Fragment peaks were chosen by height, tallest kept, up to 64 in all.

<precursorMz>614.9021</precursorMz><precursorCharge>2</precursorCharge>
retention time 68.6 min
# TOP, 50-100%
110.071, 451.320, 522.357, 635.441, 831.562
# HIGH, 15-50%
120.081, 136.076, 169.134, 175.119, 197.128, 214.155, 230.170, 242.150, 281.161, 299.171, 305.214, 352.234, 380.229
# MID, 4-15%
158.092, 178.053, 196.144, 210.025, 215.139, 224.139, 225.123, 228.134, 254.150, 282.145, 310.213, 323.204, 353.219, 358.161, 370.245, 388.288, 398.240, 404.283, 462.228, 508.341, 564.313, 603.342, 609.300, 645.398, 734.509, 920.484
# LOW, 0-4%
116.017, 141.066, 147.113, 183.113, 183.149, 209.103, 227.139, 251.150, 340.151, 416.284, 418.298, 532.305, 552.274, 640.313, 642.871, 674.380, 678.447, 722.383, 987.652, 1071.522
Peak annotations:
451.320	y1
522.357	y2
635.441	y3
734.509	y4
831.562	y5
416.284	y5 2+
987.652	y7
242.150	b2
299.171	b3
398.240	b4
224.139	b2-H2O
225.123	b2-NH3
281.161	b3-H2O
282.145	b3-NH3
380.229	b4-H2O
214.155	a2
370.245	a4
169.134	internal VP-CO
197.128	internal VP
254.150	internal GVP
310.213	internal PVI
353.219	internal GVPV
305.214	whole tag
Possible identities:
  QLGVPVIAK(tmtpro) 99%
Precursor error: +1.7 ppm | Explained intensity: 62% | Bonds covered: 7 of 8 | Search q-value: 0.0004 | Protein match: Titin (Ttn, A2ASS6) | Organism: Mus musculus | Neutral mass: 1227.790 Da | Stretches of unproven order: Q1-L2

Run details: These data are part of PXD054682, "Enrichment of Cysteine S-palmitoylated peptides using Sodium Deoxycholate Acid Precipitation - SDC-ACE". Organisms in this study: Acyrthosiphon pisum and Mus musculus. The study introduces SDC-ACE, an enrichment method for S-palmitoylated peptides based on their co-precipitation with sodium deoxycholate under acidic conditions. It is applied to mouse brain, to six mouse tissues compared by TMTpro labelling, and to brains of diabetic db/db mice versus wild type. Sample details: material: tissue membrane protein fraction (pooled TMT mix of six tissues); tmt channels: kidney, heart, brain, liver, brown adipose tissue, white adipose tissue (2 replicates each), tissue mixture; extract: SDC-ACE enriched de-palmitoylated peptides; method: TMTpro labelling, high pH RP fractionation, Orbitrap Exploris 480, HCD; fraction: high pH fraction 05. The digest was prepared with trypsin. Method used for fragmentation: HCD.